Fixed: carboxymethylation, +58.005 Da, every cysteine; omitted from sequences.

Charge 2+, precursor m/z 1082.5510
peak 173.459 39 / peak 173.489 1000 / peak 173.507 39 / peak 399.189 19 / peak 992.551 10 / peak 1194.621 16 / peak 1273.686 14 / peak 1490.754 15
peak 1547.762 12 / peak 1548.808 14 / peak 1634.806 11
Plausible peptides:
1) DTVTISGPQAAMSEFLQQLK, 90%
Theoretical neutral mass: 2163.0882 Da
Mass error: -0.3 ppm
Explained intensity: 7%
Order not shown by the fragments: D1-I5, P8-A10, A11-M12, S13-K20
Peak annotations: b4-H2O (399.189) | y8 (992.551) | y10 (1194.621) | y13 (1490.754) | y14 (1547.762) | y15 (1634.806)

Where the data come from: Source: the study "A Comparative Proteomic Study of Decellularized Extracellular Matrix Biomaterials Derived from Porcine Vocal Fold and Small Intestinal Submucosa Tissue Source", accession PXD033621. Taxonomy: Sus scrofa. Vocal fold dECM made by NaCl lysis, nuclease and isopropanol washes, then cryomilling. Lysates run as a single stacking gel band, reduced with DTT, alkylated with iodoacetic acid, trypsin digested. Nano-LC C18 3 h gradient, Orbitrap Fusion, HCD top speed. Experimental condition: material: vocal fold; treatment: decellularized. Peptides were produced with trypsin as the protease. The mass spectrometer was Orbitrap Fusion.